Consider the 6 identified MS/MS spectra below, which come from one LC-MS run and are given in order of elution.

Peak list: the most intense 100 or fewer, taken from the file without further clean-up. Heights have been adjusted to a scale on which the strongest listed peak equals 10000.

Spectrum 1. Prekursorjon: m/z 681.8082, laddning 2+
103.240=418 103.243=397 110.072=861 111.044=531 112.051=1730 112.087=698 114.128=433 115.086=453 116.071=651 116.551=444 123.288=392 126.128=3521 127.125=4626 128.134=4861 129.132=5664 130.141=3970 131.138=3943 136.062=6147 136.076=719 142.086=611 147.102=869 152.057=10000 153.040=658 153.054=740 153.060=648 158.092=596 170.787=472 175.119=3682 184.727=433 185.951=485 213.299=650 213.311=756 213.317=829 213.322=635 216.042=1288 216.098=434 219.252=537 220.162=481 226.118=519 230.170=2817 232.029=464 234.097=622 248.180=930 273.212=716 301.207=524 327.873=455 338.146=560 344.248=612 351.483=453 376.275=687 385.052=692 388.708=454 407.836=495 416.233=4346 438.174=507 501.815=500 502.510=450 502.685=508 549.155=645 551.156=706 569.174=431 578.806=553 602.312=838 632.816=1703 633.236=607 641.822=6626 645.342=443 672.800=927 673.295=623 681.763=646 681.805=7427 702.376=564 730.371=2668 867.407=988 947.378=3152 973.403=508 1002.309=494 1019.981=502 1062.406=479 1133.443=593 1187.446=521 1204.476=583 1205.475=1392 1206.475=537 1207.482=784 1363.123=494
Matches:
1. (tmt)-ADWQY(ph)SQR, 99%
Peak annotations: 175.12 is y1, 633.24 is y4, 947.38 is y6, 1062.41 is y7, 301.21 is b1, 416.23 is b2, 602.31 is b3, 730.37 is b4, 973.40 is b5, 158.09 is y1-17, 273.21 is a1, 702.38 is a4, 632.82 is precursor-98(2+), 672.80 is precursor-18(2+), 681.81 is precursor(2+), 112.09 is immonium R-17, 136.08 is immonium Y, 216.04 is immonium Y(ph), 230.17 is cleaved tag, 126.13 is reporter ion, 127.13 is reporter ion, 128.13 is reporter ion, 129.13 is reporter ion, 130.14 is reporter ion, 131.14 is reporter ion

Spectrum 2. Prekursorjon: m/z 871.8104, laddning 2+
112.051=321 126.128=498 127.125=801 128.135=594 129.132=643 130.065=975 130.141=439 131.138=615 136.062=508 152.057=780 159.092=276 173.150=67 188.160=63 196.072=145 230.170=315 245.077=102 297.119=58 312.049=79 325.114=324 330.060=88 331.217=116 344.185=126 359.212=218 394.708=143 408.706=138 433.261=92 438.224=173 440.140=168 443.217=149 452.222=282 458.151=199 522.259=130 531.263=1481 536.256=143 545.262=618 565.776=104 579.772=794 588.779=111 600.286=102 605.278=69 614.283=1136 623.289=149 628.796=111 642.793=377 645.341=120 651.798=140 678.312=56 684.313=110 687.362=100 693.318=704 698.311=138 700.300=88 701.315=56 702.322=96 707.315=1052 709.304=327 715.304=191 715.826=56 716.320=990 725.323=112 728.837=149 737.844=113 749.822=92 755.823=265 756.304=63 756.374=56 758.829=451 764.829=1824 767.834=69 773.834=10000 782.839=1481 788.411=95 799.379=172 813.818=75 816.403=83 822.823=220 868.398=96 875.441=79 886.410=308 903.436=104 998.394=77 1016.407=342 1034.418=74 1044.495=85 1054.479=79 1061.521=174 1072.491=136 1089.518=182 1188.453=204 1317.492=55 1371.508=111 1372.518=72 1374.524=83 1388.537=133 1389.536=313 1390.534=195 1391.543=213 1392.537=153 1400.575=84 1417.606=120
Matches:
1. (tmt)-EGDRESWS(ph)S(ph)GED, 90%
Peak annotations: 359.21 is b1, 531.26 is b3, 687.36 is b4, 816.40 is b5, 903.44 is b6, 452.22 is b6(2+), 1089.52 is b7, 545.26 is b7(2+), 245.08 is y2-18, 799.38 is b5-17, 886.41 is b6-17, 443.22 is b6-18(2+), 1072.49 is b7-17, 536.26 is b7-18(2+), 579.77 is b8-98(2+), 756.30 is b11-98(2+), 331.22 is a1, 788.41 is a5, 875.44 is a6, 1061.52 is a7, 822.82 is precursor-98(2+), 159.09 is immonium W, 230.17 is cleaved tag, 126.13 is reporter ion, 127.13 is reporter ion, 128.14 is reporter ion, 129.13 is reporter ion, 130.14 is reporter ion, 131.14 is reporter ion

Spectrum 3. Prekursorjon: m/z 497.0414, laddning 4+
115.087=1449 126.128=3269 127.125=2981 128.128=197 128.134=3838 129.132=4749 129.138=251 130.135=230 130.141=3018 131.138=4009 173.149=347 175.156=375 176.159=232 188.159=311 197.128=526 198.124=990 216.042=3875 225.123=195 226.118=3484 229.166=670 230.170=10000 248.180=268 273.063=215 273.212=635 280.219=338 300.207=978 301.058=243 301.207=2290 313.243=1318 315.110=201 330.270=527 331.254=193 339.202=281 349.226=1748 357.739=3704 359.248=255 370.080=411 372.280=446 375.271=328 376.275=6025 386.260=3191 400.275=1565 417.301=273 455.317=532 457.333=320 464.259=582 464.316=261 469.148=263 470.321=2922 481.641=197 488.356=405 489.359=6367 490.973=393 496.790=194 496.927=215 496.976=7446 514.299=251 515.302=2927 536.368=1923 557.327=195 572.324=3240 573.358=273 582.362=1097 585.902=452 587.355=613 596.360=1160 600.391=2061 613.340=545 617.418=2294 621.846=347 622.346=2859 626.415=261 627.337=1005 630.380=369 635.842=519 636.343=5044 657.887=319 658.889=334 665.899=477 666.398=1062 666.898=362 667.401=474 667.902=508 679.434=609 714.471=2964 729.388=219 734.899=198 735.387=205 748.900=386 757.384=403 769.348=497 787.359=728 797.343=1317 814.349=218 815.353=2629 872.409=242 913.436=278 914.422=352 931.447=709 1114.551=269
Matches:
1. (tmt)-AVDGY(ph)VK(tmt)PQIK(tmt), 99%
Peak annotations: 376.28 is y1, 489.36 is y2, 617.42 is y3, 714.47 is y4, 357.74 is y4(2+), 536.37 is y5(2+), 585.90 is y6(2+), 301.21 is b1, 400.28 is b2, 515.30 is b3, 572.32 is b4, 815.35 is b5, 914.42 is b6, 636.34 is b7(2+), 748.90 is b9(2+), 359.25 is y1-17, 600.39 is y3-17, 349.23 is y4-17(2+), 797.34 is b5-18, 627.34 is b7-18(2+), 273.21 is a1, 372.28 is a2, 787.36 is a5, 198.12 is int PQ-28, 226.12 is int PQ, 273.06 is int GY(ph)-28, 301.06 is int GY(ph), 339.20 is int PQI, 455.32 is int K(tmt)P, 457.33 is int VK(tmt), 757.38 is int GY(ph)VK(tmt), 216.04 is immonium Y(ph), 230.17 is cleaved tag, 126.13 is reporter ion, 127.13 is reporter ion, 128.13 is reporter ion, 128.13 is reporter ion, 129.13 is reporter ion, 129.14 is reporter ion, 130.14 is reporter ion, 130.14 is reporter ion, 131.14 is reporter ion

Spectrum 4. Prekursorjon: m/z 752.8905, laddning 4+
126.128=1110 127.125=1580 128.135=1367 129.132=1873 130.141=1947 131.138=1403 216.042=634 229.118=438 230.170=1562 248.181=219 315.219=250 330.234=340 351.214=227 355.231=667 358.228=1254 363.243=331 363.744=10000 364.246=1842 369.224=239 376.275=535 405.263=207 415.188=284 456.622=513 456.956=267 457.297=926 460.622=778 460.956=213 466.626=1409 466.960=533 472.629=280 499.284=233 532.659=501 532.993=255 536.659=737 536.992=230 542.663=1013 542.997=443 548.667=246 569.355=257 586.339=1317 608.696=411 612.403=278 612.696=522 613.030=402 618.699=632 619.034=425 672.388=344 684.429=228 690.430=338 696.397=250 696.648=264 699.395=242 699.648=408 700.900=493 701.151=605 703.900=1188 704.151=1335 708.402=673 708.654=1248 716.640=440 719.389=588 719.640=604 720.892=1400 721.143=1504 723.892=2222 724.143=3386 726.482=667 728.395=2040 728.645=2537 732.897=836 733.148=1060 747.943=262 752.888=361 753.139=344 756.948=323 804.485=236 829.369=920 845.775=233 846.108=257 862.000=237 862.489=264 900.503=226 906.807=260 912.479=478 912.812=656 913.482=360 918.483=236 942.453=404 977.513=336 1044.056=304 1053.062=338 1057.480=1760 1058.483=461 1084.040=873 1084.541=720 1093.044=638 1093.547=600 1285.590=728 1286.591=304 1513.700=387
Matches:
1. (tmt)-QVEY(ph)LDLDLDSGK(tmt)ST(ph)PPRK(tmt), 90%
2. (tmt)-QVEY(ph)LDLDLDSGK(tmt)S(ph)TPPRK(tmt), 5%
Peak annotations (first sequence): 376.28 is y1, 315.22 is y3(2+), 726.48 is y4, 363.74 is y4(2+), 499.28 is y9(3+), 358.23 is b1, 457.30 is b2, 586.34 is b3, 829.37 is b4, 942.45 is b5, 1057.48 is b6, 1285.59 is b8, 1513.70 is b10, 612.40 is y3-17, 355.23 is y4-17(2+), 405.26 is y5-98(2+), 696.40 is y8-17(2+), 756.95 is y10-98(2+), 1093.04 is b15-98(2+), 330.23 is a1, 728.40 is precursor-98(4+), 752.89 is precursor(4+), 351.21 is int PPR, 216.04 is immonium Y(ph), 230.17 is cleaved tag, 126.13 is reporter ion, 127.13 is reporter ion, 128.14 is reporter ion, 129.13 is reporter ion, 130.14 is reporter ion, 131.14 is reporter ion, 364.25 is y4(2+) 13C, 728.65 is precursor-98(4+) 13C, 753.14 is precursor(4+) 13C, 1058.48 is b6 13C, 1093.55 is b15-98(2+) 13C, 1286.59 is b8 13C

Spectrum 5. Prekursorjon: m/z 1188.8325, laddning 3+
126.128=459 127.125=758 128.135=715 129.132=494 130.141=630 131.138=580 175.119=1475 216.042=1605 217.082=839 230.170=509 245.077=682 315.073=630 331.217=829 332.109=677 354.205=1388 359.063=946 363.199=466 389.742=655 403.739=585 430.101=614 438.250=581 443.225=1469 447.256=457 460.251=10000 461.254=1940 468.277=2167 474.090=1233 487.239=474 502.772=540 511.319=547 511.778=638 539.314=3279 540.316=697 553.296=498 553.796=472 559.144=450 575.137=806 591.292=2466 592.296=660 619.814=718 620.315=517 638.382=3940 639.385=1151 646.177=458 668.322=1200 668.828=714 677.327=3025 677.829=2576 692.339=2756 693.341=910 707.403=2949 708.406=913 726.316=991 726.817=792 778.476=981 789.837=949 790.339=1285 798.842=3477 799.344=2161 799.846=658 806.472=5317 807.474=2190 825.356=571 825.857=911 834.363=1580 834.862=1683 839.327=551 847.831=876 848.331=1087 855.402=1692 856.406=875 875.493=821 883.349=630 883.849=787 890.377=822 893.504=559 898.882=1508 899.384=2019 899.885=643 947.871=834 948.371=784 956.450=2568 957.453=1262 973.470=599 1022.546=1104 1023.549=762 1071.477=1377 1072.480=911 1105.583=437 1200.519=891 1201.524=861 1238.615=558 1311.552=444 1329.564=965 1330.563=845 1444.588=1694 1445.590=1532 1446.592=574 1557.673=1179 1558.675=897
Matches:
1. (tmt)-THAVS(ph)VSETDDY(ph)AEIIDEEDTYTMPSTR, 99%
Peak annotations: 175.12 is y1, 363.20 is y3, 460.25 is y4, 591.29 is y5, 692.34 is y6, 855.40 is y7, 956.45 is y8, 1071.48 is y9, 1200.52 is y10, 1329.56 is y11, 1444.59 is y12, 1557.67 is y13, 331.22 is b1, 468.28 is b2, 539.31 is b3, 638.38 is b4, 726.32 is b11(2+), 847.83 is b12(2+), 883.35 is b13(2+), 947.87 is b14(2+), 443.23 is y4-17, 1311.55 is y11-18, 707.40 is b5-98, 354.21 is b5-98(2+), 806.47 is b6-98, 403.74 is b6-98(2+), 893.50 is b7-98, 973.47 is b7-18, 447.26 is b7-98(2+), 487.24 is b7-18(2+), 1022.55 is b8-98, 511.78 is b8-98(2+), 1238.62 is b10-98, 619.81 is b10-98(2+), 677.33 is b11-98(2+), 798.84 is b12-98(2+), 834.36 is b13-98(2+), 898.88 is b14-98(2+), 511.32 is a3, 217.08 is int SE, 245.08 is int DE, 315.07 is int Y(ph)A, 332.11 is int TDD, 359.06 is int DY(ph), 430.10 is int DY(ph)A, 474.09 is int DDY(ph), 559.14 is int DY(ph)AE, 575.14 is int TDDY(ph), 216.04 is immonium Y(ph), 230.17 is cleaved tag, 126.13 is reporter ion, 127.13 is reporter ion, 128.14 is reporter ion, 129.13 is reporter ion, 130.14 is reporter ion, 131.14 is reporter ion, 461.25 is y4 13C, 540.32 is b3 13C, 592.30 is y5 13C, 620.32 is b10-98(2+) 13C, 639.39 is b4 13C, 677.83 is b11-98(2+) 13C, 693.34 is y6 13C, 708.41 is b5-98 13C, 726.82 is b11(2+) 13C, 799.34 is b12-98(2+) 13C, 799.85 is b12-98(2+) 13C2, 807.47 is b6-98 13C, 834.86 is b13-98(2+) 13C, 848.33 is b12(2+) 13C, 856.41 is y7 13C, 883.85 is b13(2+) 13C, 899.38 is b14-98(2+) 13C, 899.89 is b14-98(2+) 13C2, 948.37 is b14(2+) 13C, 957.45 is y8 13C, 1023.55 is b8-98 13C, 1072.48 is y9 13C, 1201.52 is y10 13C, 1330.56 is y11 13C, 1445.59 is y12 13C, 1446.59 is y12 13C2, 1558.68 is y13 13C

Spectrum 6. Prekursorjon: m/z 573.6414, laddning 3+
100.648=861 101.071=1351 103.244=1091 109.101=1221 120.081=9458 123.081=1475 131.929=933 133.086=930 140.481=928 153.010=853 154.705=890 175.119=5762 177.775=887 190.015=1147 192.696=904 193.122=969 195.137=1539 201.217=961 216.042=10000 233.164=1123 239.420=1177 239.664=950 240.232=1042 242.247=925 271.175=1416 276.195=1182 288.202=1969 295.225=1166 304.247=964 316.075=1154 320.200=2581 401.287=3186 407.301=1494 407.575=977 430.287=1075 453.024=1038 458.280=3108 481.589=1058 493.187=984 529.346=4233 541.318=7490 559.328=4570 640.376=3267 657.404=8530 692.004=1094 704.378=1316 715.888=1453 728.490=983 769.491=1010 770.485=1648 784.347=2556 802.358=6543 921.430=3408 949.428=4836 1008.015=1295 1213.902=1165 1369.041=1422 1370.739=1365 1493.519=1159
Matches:
1. (tmt)-DITY(ph)FIQQLLR, 99%
Peak annotations: 175.12 is y1, 288.20 is y2, 401.29 is y3, 529.35 is y4, 657.40 is y5, 770.49 is y6, 458.28 is b2, 559.33 is b3, 802.36 is b4, 949.43 is b5, 271.18 is y2-17, 640.38 is y5-17, 541.32 is b3-18, 784.35 is b4-18, 430.29 is a2, 921.43 is a5, 101.07 is immonium Q, 120.08 is immonium F, 216.04 is immonium Y(ph)

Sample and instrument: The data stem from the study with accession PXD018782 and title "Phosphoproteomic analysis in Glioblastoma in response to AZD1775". The sample material stems from Homo sapiens. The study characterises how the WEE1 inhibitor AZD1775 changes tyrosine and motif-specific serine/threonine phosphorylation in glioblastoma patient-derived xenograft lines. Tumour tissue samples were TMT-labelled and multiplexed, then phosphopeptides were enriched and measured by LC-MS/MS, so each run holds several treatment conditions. Sample conditions: strain: patient-derived xenograft line GBM84; material: glioblastoma xenograft tumour tissue; health: glioblastoma; method: TMT6plex labelling. Enzyme: trypsin. Dissociation method: HCD.